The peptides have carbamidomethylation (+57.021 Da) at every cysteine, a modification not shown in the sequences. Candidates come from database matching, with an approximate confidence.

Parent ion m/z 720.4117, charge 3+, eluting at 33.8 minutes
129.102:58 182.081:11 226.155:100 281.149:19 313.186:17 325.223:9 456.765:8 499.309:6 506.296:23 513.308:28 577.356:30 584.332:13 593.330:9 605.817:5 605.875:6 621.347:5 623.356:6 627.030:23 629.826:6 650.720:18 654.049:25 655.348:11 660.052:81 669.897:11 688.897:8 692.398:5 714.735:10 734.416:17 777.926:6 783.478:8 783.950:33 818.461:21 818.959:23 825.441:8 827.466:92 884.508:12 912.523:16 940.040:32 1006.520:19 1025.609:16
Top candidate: RKKQIEELKGQEVSPKVY
Chance of being right: 99%
Mods: none; Calculated mass: 2158.2110 Da; Precursor error: +1.0 ppm; Intensity explained: 65%; Bond coverage: 10 of 17; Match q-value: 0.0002; Protein match: Ubiquitin carboxyl-terminal hydrolase isozyme L1 (UCHL1, P09936); Residues: 63-80; Taxon: Homo sapiens; Observed mass: 2158.213 Da; Order not fixed by the main ion series: R1-E6, G10-Q11, P15-K16
Interpreted peaks:
mz,ion
182.081,y1+
226.155,internal PK
281.149,y2+
313.186,internal SPK
325.223,internal PKV
456.765,b7++
506.296,y4+
513.308,b8++
577.356,b9++
593.330,y5+
669.897,b11++
692.398,y6+
714.735,p-NH3+++
734.416,b12++
783.478,b6+
783.950,b13++
818.461,b14-H2O++
818.959,b14-NH3++
827.466,b14++
912.523,b7+
940.040,b16++
1006.520,y9+
1025.609,b8+

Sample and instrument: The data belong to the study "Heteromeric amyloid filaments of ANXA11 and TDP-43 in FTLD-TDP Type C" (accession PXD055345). The sample was prepared from Homo sapiens. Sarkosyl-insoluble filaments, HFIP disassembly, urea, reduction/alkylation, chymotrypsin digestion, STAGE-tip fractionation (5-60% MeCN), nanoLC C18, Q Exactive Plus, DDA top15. Experimental condition: material: prefrontal cortex, sarkosyl-insoluble filament extract; clinical group: FTLD-TDP type C; extract: sarkosyl-insoluble, chymotrypsin digest; fraction: 3. Protein digestion was performed with chymotrypsin. Setup: Q Exactive Plus, HCD.